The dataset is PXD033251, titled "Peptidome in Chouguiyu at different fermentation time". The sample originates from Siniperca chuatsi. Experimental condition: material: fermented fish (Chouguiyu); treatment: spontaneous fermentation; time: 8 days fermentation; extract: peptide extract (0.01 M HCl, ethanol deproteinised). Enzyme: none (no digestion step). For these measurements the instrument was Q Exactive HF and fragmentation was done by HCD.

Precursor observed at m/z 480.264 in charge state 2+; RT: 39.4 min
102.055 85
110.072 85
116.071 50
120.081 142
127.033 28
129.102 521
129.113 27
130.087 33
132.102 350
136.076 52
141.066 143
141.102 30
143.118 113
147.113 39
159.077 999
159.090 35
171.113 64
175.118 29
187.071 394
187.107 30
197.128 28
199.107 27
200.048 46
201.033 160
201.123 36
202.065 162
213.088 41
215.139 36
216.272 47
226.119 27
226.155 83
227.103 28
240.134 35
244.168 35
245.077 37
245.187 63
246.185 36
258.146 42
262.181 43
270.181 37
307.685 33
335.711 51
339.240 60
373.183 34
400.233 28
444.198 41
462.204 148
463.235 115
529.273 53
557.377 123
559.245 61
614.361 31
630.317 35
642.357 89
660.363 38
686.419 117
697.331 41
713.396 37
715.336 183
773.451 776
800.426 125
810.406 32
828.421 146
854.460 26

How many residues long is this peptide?
The peptide is 9 residues long.

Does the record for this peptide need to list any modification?
None.

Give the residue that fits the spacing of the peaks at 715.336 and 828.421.
Gap 113.085: leucine or isoleucine (L/I), residue mass 113.084.

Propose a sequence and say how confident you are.
DASERVGLL (99%)

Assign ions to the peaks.
132.10 → y1
245.19 → y2
557.38 → y5
686.42 → y6
773.45 → y7
187.07 → b2
559.25 → b5
715.34 → b7
828.42 → b8
697.33 → b7-H2O
810.41 → b8-H2O
159.08 → a2
800.43 → a8
143.12 → internal GL-CO
171.11 → internal GL
270.18 → internal VGL
373.18 → internal SER
102.06 → imm E
129.11 → imm R

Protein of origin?
Fast skeletal muscle myosin heavy chain isoform 2 (G0YU49), residues 1711 to 1719 (not unique: other genes encoding it, 3).

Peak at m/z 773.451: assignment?
At m/z 773.451 the ion is y7, which denotes the last 7 residues (SERVGLL), charge 1+.

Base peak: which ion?
The ion at m/z 159.077 is a2, corresponding to the first 2 residues (DA), charge 1+, minus CO.